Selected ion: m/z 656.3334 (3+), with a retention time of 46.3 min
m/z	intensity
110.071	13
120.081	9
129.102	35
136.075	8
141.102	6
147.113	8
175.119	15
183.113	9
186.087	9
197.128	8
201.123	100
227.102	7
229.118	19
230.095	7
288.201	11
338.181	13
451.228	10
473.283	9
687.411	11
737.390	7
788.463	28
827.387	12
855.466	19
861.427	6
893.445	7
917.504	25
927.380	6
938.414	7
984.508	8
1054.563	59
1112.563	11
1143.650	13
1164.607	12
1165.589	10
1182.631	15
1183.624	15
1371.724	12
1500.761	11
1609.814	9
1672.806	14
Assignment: DLEEANIQHETTLANLR (confidence 99%)
PTMs: none | Elemental formula: C82H135N25O31 | Theoretical neutral mass: 1965.9756 Da | Mass error: +1.4 ppm | Bond coverage: 10 of 16 | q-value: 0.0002 | Protein's organism: Apis mellifera | Order taken from the database: D1-L2, E4-I7, T12-L13, A14-N15
Fragment ions:
m/z 110.071: immonium H
m/z 175.119: y1+
m/z 186.087: internal-AN
m/z 201.123: a2+
m/z 229.118: b2+
m/z 288.201: y2+
m/z 473.283: y4+
m/z 687.411: y6+
m/z 788.463: y7+
m/z 861.427: y15-NH3++
m/z 917.504: y8+
m/z 1054.563: y9+
m/z 1164.607: y10-H2O+
m/z 1165.589: y10-NH3+
m/z 1182.631: y10+
m/z 1609.814: y14+

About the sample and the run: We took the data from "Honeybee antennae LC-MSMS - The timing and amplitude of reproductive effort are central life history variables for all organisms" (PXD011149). Biological source: Apis mellifera. Proteolytic enzyme: trypsin. The data come from Q Exactive.